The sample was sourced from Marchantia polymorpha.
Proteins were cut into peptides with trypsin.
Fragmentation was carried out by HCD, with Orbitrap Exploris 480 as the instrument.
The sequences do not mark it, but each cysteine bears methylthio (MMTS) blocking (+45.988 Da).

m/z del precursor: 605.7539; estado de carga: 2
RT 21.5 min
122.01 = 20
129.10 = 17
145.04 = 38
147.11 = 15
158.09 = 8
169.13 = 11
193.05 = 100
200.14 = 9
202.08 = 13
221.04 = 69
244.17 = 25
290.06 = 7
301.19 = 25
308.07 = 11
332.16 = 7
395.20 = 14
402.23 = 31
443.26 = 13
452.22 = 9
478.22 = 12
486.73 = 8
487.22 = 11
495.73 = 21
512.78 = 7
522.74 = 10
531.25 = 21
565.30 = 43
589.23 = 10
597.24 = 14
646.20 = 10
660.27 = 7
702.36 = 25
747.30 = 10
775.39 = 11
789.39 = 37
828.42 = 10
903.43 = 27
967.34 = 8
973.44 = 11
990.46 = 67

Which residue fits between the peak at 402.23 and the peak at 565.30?
The spacing of 163.07 matches tyrosine (Y), whose residue mass is 163.06.

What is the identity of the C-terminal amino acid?
Lysine, written K.

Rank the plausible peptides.
* CASNSHYTGPK (firm, 99%)

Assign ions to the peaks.
147.11: y1, 244.17: y2, 301.19: y3, 402.23: y4, 565.30: y5, 702.36: y6, 789.39: y7, 395.20: y7^2, 903.43: y8, 452.22: y8^2, 990.46: y9, 495.73: y9^2, 531.25: y10^2, 221.04: b2, 308.07: b3, 646.20: b6, 967.34: b9, 129.10: y1-18, 973.44: y9-17, 486.73: y9-18^2, 487.22: y9-17^2, 522.74: y10-17^2, 290.06: b3-18, 122.01: a1, 193.05: a2, 597.24: precursor-17^2, 202.08: int(SN)

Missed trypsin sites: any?
Zero missed sites.